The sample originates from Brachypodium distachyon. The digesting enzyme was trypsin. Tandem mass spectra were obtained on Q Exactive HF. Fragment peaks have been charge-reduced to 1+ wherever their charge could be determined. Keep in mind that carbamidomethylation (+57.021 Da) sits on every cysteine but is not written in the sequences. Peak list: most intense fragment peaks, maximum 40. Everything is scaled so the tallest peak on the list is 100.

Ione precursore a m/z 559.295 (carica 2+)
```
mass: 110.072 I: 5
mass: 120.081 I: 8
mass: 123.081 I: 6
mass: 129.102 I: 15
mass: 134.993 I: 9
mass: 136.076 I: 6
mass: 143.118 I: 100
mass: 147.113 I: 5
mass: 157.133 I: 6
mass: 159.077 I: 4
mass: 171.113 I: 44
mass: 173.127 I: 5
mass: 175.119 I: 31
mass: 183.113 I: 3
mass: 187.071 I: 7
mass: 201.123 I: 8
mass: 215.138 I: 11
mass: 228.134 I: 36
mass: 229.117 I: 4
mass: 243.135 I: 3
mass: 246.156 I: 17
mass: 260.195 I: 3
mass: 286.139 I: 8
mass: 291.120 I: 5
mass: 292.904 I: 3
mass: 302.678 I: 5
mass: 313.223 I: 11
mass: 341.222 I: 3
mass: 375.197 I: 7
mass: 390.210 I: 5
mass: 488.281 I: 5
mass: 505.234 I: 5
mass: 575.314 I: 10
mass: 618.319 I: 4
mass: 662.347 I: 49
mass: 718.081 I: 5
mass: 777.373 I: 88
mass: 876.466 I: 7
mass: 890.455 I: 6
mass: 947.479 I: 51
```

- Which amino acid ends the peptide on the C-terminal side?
  Arginine, written R.

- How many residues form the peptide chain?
  11 residues long.

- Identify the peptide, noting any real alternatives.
  GLGLDSSLEAR
Conf.: firm

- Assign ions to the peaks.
  - 175.119: y1 +R
- 246.156: y2 +A
- 375.197: y3 +E
- 488.281: y4 +L
- 575.314: y5 +S
- 662.347: y6 +S
- 777.373: y7 +D
- 890.455: y8 +L
- 947.479: y9 +G
- 171.113: b2 +GL
- 228.134: b3 +G
- 341.222: b4 +L
- 143.118: a2
- 313.223: a4
- 173.127: internal-SL-CO
- 183.113: internal-SL-H2O
- 201.123: internal-SL
- 215.138: internal-LE-CO
- 229.117: internal-LD
- 243.135: internal-LE
- 286.139: internal-GLD